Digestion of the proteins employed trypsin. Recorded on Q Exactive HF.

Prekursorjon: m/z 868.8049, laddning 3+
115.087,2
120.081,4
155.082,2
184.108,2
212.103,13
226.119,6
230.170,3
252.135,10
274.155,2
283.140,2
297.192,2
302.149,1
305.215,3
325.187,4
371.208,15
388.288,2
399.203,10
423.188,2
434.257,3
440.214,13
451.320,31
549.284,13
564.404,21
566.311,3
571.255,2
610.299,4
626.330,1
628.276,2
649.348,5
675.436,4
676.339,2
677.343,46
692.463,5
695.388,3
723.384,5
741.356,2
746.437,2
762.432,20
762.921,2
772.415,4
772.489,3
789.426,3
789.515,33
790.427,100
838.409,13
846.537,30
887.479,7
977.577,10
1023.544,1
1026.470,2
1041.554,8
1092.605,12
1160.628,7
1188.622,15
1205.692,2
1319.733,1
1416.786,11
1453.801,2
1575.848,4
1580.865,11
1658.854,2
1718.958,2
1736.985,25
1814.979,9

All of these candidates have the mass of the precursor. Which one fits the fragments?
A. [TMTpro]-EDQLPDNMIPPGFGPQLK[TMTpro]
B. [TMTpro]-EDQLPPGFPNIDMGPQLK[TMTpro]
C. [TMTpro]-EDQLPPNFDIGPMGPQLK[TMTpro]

Best fit: B

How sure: confident, 99%
Annotated peaks: imm F = 120.081, int. PG = 155.082, int. PN-CO = 184.108, int. PN = 212.103, int. PQ = 226.119, int. PPG = 252.135, int. GPQ = 283.140, int. PGF = 302.149, tag ion = 305.215, int. PNI = 325.187, int. PPGF = 399.203, b1 = 434.257, int. PNID = 440.214, y1 = 451.320, b2 = 549.284, y2 = 564.404, int. PNIDM = 571.255, int. PPGFPN = 610.299, int. PGFPNI = 626.330, int. PNIDMG = 628.276, a3 = 649.348, y3-NH3 = 675.436, b3 = 677.343, y3 = 692.463, a4 = 762.432, b4-H2O = 772.415, y4-NH3 = 772.489, y4 = 789.515, b4 = 790.427, y5 = 846.537, b5 = 887.479, y6 = 977.577, b7-H2O = 1023.544, b7 = 1041.554, y7 = 1092.605, a8 = 1160.628, b8 = 1188.622, y8 = 1205.692, y9 = 1319.733, y10 = 1416.786, y14 = 1814.979